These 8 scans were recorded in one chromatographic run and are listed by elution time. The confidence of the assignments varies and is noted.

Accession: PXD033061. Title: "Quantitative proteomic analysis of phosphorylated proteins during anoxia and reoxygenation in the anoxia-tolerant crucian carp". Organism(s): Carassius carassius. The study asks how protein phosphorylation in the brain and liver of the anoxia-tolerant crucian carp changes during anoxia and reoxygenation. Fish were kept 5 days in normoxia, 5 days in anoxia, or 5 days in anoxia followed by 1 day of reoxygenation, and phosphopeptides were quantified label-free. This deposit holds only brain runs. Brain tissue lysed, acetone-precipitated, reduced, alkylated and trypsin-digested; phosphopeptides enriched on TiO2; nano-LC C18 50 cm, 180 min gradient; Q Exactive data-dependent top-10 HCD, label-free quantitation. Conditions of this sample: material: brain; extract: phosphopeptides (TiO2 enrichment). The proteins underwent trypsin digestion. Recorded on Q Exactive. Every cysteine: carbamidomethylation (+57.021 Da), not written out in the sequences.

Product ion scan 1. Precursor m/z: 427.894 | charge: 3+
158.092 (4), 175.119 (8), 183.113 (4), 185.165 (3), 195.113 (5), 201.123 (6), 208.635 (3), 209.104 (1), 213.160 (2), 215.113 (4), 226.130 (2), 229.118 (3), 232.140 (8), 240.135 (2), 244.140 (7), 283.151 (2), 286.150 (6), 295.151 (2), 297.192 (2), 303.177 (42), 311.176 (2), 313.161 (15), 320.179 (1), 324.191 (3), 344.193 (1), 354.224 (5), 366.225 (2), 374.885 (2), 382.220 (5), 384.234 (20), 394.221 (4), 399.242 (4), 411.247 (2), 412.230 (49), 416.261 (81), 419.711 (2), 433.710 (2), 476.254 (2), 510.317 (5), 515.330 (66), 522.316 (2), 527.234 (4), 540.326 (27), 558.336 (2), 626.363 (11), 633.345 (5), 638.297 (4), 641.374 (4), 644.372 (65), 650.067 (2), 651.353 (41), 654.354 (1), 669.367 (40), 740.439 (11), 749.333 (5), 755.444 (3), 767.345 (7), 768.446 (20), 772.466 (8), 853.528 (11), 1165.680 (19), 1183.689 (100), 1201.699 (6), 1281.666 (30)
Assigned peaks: y1 +R = 175.119 | y2 +G = 232.140 | y3 +A = 303.177 | y4 +L = 416.261 | y4^2+ = 208.635 | y5 +V = 515.330 | y6 +E = 644.372 | y7 +K = 772.466 | b2 +RS = 244.140 | b5 +S(ph)VK = 638.297 | b6 +E = 767.345 | b7^2+ +V = 433.710 | y1-NH3 = 158.092 | y2-NH3 = 215.113 | y3-NH3 = 286.150 | y6-H2O = 626.363 | y7-NH3 = 755.444 | y8-H2O = 853.528 | b2-H2O = 226.130 | b3-H3PO4 = 313.161 | b4-H3PO4 = 412.230 | b5-H3PO4 = 540.326 | b6-H3PO4 = 669.367 | b6-H2O = 749.333 | precursor = 1281.666 | int(VL-CO) = 185.165 | int(EV-CO) = 201.123 | int(VL) = 213.160 | int(EV) = 229.118
Likeliest peptide: RSS(ph)VKEVLAGR
Posterior probability: 0.90
Lower-ranked matches: RS(ph)SVKEVLAGR, 0.05
The doubt is over which residue is modified.
Formula: C50H93N18O19P
Monoisotopic mass: 1280.6602 Da
Bond coverage: 8 of 10
Measured neutral mass: 1280.660 Da

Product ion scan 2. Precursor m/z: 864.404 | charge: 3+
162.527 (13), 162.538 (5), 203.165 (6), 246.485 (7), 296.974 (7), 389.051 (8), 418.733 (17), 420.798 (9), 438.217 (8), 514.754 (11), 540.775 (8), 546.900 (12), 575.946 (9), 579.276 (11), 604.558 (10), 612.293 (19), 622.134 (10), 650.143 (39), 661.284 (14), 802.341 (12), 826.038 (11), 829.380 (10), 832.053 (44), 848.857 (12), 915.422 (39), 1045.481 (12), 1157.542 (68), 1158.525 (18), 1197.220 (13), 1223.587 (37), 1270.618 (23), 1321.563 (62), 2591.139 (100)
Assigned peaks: y12 = 1321.563 | y12^2+ = 661.284 | b7 = 802.341 | b8 +I = 915.422 | b9^2+ +I = 514.754 | b10 +E = 1157.542 | b10^2+ = 579.276 | b11 +I = 1270.618 | y12-H3PO4 = 1223.587 | y12-H3PO4^2+ = 612.293
Likeliest peptide: GSRQEDEIIEIPDEGEKS(ph)PSPAK
Posterior probability: 0.35
Lower-ranked matches: GSRQEDEIIEIPDEGEKSPS(ph)PAK, 0.25; something else, 0.40
The doubt is over which residue is modified.
Measured neutral mass: 2590.190 Da

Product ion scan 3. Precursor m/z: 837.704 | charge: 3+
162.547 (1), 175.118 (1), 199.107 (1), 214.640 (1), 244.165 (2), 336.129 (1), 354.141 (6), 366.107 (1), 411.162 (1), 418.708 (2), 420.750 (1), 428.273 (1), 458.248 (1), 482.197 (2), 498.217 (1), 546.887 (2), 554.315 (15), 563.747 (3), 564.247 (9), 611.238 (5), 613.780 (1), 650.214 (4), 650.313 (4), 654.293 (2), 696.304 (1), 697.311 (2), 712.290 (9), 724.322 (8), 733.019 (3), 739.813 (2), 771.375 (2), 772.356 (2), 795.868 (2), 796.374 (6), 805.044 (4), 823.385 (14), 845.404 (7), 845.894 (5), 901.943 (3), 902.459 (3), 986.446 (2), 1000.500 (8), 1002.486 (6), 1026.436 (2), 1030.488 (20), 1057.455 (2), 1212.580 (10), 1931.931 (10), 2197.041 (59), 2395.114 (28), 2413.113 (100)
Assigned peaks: y1 +R = 175.118 | y3 +PR = 428.273 | y3^2+ = 214.640 | b3 +TDH = 354.141 | b4 +G = 411.162 | b5 +A = 482.197 | b6 +E = 611.238 | b7 +I = 724.322 | b8 +V = 823.385 | b9 +Y = 986.446 | y5-H3PO4 = 554.315 | y9-H3PO4 = 1000.500 | y11-H3PO4 = 1212.580 | y12-H3PO4^2+ = 650.313 | y14-H3PO4^2+ = 795.868 | y15-H3PO4^2+ = 845.404 | y16-H3PO4^2+ = 901.943 | y17-H3PO4 = 1931.931 | y19-H3PO4^2+ = 1030.488 | y20-H3PO4 = 2197.041 | b3-H2O = 336.129 | precursor-H3PO4^3+ = 805.044
Likeliest peptide: TDHGAEIVYQSPDISMDGS(ph)PRR
Posterior probability: 0.98
Formula: C101H160N31O40PS
Monoisotopic mass: 2510.0897 Da
Bond coverage: 9 of 21
Measured neutral mass: 2510.090 Da

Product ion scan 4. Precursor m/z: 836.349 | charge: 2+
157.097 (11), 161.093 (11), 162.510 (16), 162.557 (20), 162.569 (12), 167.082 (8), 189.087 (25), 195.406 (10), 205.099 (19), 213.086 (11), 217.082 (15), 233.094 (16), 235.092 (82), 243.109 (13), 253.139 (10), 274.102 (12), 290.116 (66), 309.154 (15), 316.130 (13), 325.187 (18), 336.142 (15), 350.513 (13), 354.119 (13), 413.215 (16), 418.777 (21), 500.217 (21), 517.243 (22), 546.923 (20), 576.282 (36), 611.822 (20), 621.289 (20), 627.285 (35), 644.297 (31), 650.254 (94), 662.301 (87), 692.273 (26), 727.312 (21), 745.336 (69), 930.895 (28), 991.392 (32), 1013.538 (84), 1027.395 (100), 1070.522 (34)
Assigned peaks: y2 +SE = 235.092 | y3 +T = 336.142 | y6 +PTQ = 662.301 | y9 +PST(ph) = 1027.395 | b2 +TM = 233.094 | b3 +G = 290.116 | b5 +LN = 517.243 | y2-H2O = 217.082 | y7-H3PO4 = 745.336 | b5-NH3 = 500.217 | b6-H2O = 627.285 | a2 = 205.099 | int(TS-CO) = 161.093 | int(TS) = 189.087 | int(NQ) = 243.109 | int(GLNQ) = 413.215
Likeliest peptide: TMGLNQPST(ph)PTQTSE
Posterior probability: 0.80
Lower-ranked matches: TMGLNQPS(ph)TPTQTSE, 0.20
The doubt is over which residue is modified.
Measured neutral mass: 1670.683 Da

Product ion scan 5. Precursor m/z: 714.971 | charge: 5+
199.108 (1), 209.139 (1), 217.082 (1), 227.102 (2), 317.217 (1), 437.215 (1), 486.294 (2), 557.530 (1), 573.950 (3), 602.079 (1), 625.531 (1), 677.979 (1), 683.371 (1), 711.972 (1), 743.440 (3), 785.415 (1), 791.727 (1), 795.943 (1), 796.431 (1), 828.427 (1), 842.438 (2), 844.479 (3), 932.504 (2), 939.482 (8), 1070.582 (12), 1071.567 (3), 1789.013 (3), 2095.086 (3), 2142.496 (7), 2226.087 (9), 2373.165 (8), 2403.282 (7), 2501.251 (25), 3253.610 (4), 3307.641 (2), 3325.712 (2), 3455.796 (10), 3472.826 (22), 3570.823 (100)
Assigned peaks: y3 +AVK = 317.217 | y7 = 743.440 | y8 +T = 844.479 | y10 +PE = 1070.582 | y29 = 3455.796 | b18 = 2226.087 | b19 +F = 2373.165 | b19^3+ = 791.727 | b20 +K = 2501.251 | b28 = 3325.712 | y14-H2O^2+ = 785.415 | b20-H3PO4 = 2403.282 | b28-H2O = 3307.641 | precursor = 3570.823
Likeliest peptide: DRLPGFRPERPRS(ph)PNQIEFKPETPTLDAVK
Posterior probability: 0.90
Formula: C155H249N46O49P
Monoisotopic mass: 3569.8144 Da
Bond coverage: 8 of 29
Measured neutral mass: 3569.819 Da

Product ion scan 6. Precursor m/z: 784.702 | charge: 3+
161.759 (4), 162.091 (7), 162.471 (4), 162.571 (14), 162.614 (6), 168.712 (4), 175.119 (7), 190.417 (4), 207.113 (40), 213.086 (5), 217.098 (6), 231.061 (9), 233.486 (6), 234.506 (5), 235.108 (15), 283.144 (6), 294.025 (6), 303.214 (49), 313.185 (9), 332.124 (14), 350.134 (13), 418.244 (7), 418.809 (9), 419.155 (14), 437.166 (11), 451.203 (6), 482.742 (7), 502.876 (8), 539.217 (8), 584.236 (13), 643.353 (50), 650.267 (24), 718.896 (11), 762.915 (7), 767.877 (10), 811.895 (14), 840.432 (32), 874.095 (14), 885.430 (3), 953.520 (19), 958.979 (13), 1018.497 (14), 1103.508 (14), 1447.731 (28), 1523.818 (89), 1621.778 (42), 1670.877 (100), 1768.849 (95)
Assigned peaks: y1 +R = 175.119 | y2 +K = 303.214 | y3 +D = 418.244 | y5 +PQ = 643.353 | y12 = 1447.731 | y13^2+ +S = 767.877 | y14 +S = 1621.778 | y15 +F = 1768.849 | b2 +FS = 235.108 | b3 +D = 350.134 | b4 +S = 437.166 | b5 +F = 584.236 | y7-H3PO4 = 840.432 | y8-H3PO4 = 953.520 | y13-H3PO4^2+ = 718.896 | y14-H3PO4 = 1523.818 | y15-H3PO4 = 1670.877 | b2-H2O = 217.098 | b3-H2O = 332.124 | b4-H2O = 419.155 | a2 = 207.113
Likeliest peptide: FSDSFFSSPVSLIQS(ph)PQDKR
Posterior probability: 0.99
Formula: C102H155N26O36P
Monoisotopic mass: 2351.0835 Da
Bond coverage: 11 of 19
Measured neutral mass: 2351.084 Da

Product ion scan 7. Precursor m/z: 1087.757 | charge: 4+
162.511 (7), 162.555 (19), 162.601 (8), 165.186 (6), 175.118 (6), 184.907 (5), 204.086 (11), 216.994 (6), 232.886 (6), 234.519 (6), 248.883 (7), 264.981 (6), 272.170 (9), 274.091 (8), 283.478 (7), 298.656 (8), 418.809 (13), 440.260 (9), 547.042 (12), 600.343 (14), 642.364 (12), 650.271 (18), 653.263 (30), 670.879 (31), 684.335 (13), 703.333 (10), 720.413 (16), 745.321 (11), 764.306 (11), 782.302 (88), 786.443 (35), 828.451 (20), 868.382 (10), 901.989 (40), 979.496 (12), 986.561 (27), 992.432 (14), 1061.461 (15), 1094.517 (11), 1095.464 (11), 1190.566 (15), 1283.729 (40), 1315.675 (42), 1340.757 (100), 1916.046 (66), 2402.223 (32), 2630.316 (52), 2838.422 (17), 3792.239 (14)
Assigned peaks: y1 +R = 175.118 | y2 +P = 272.170 | y5 +AEK = 600.343 | y7 +SV = 786.443 | y9 +TV = 986.561 | y12 +PSI = 1283.729 | y12^2+ = 642.364 | y13 +G = 1340.757 | y13^2+ = 670.879 | y14^2+ +V = 720.413 | y16^2+ +SE = 828.451 | y17^2+ +F = 901.989 | y18 +L = 1916.046 | y22 = 2402.223 | y24 +DL = 2630.316 | y24^2+ = 1315.675 | b5 = 653.263 | b6 +E = 782.302 | b8 +PL = 992.432 | b4-H3PO4 = 440.260 | b6-H3PO4 = 684.335 | b6-H2O = 764.306 | b9-H3PO4 = 1061.461 | b15-H3PO4^2+ = 868.382
Likeliest peptide: SRT(ph)LDEPLS(ph)ETDTLDLNDQELFSEVGPSITVSVAEKPR
Posterior probability: 0.40
Lower-ranked matches: S(ph)RTLDEPLS(ph)ETDTLDLNDQELFSEVGPSITVSVAEKPR, 0.35; SRT(ph)LDEPLSET(ph)DTLDLNDQELFSEVGPSITVSVAEKPR, 0.10; SRT(ph)LDEPLSETDT(ph)LDLNDQELFSEVGPSITVSVAEKPR, 0.05
The doubt is over which residue is modified.
Measured neutral mass: 4346.999 Da

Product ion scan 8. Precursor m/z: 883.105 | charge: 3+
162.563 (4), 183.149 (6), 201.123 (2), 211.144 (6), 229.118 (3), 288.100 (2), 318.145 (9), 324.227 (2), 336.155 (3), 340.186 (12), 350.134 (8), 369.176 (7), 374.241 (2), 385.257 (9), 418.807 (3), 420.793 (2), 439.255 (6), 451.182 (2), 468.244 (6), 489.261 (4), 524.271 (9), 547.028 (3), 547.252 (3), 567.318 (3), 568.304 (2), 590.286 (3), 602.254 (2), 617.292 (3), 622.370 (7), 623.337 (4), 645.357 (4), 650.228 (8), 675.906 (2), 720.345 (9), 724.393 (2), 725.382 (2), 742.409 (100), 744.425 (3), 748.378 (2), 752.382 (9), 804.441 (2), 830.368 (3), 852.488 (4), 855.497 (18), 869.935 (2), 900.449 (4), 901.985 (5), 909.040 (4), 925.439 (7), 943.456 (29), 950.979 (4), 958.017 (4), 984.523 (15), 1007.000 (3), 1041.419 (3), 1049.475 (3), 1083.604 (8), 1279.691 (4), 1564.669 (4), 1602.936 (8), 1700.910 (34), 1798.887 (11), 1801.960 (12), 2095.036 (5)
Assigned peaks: y3 +VQK = 374.241 | y4 +D = 489.261 | y6 +GV = 645.357 | y7 +P = 742.409 | y8 +L = 855.497 | y9 +E = 984.523 | y10 +V = 1083.604 | b6 = 547.252 | b10 = 1041.419 | b15 = 1564.669 | y7-H2O = 724.393 | y7-NH3 = 725.382 | b3-H2O = 288.100 | b9-H3PO4 = 830.368 | b10-H3PO4 = 943.456 | int(IP-CO) = 183.149 | int(DI-CO) = 201.123 | int(IP) = 211.144 | int(DI) = 229.118 | int(PLE) = 340.186 | int(PGVD) = 369.176 | int(PLEV) = 439.255 | int(PGVDV) = 468.244 | int(PSPLE) = 524.271 | int(PSPLEV) = 623.337
Likeliest peptide: SSMAGLS(ph)VDIPSPLEVELPGVDVQK
Posterior probability: 0.55
Lower-ranked matches: SSMAGLSVDIPS(ph)PLEVELPGVDVQK, 0.30; something else, 0.15
The doubt is over which residue is modified.
Measured neutral mass: 2646.293 Da